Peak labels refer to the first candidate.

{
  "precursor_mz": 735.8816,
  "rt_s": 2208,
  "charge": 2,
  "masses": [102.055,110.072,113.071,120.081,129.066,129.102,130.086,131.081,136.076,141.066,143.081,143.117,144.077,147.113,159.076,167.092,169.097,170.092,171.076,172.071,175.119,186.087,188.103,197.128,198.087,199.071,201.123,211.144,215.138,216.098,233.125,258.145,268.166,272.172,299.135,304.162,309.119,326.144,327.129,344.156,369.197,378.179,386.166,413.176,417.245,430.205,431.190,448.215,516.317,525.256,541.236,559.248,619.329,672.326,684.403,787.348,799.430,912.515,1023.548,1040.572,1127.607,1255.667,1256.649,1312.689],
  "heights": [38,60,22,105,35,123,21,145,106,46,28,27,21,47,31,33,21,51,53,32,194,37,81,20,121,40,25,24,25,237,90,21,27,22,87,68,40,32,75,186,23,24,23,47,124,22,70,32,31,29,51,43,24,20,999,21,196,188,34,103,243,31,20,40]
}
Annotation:
175.119 y1
304.162 y2
417.245 y3
516.317 y4
684.403 y6
799.430 y7
912.515 y8
1040.572 y9
1127.607 y10
1255.667 y11
1312.689 y12
159.076 b1
216.098 b2
344.156 b3
431.190 b4
559.248 b5
672.326 b6
1023.548 y9-NH3
619.329 y11-H2O++
198.087 b2-H2O
326.144 b3-H2O
327.129 b3-NH3
413.176 b4-H2O
541.236 b5-H2O
131.081 a1
188.103 a2
169.097 int PA
186.087 int GQ
268.166 int PAV
102.055 immonium E
Leading candidate: (+57.02)-TGQSQLDPAVIER (0.85); another sequence or form (0.15)
PTMs: carbamidomethylation on the N-terminus | Formula: C61H103N19O23 | Calculated monoisotopic mass: 1469.7474 Da | Error: +0.8 ppm | Matched intensity: 72% | Backbone bonds with an ion: 11 of 12 | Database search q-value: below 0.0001 | From protein: Uncharacterized protein (PTTT1_LOCUS15413, A0A8J9TA02) | Taxon: Phaeodactylum tricornutum | Precursor neutral mass: 1469.749 Da

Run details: Sample origin: Phaeodactylum tricornutum. Sample details: material: cells. Protein cleavage by trypsin. MS used: Q Exactive Plus.